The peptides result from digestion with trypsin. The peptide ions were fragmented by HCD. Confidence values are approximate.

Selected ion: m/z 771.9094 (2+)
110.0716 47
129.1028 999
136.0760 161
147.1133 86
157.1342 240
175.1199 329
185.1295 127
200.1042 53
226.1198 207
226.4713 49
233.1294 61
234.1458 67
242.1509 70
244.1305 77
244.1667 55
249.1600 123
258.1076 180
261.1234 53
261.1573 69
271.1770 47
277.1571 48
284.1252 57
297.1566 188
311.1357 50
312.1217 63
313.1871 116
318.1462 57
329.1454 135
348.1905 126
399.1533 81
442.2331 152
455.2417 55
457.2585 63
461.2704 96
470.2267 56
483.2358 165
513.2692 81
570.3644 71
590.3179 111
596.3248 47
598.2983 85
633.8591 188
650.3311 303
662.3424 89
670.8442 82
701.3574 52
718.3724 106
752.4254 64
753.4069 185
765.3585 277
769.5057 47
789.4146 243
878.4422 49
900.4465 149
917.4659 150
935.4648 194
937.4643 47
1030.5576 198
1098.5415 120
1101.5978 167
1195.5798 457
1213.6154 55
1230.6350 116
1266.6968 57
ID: ALQEALQAQELNSK 0.99
Modified residues: none
Chemical formula: C65H111N19O24
Theoretical neutral mass: 1541.8049 Da
Neutral mass: 1541.804 Da
Fragment ions:
129.10 y1-H2O
147.11 y1
157.13 a2
185.13 b2
234.15 y2
311.14 internal QEA-H2O
313.19 b3
329.15 internal QEA
348.19 y3
442.23 b4
461.27 y4
513.27 b5
590.32 y5
670.84 y12-H2O 2+
701.36 y6-NH3
718.37 y6
789.41 y7
900.45 y8-NH3
917.47 y8
1030.56 y9
1101.60 y10
1213.62 y11-NH3
1230.64 y11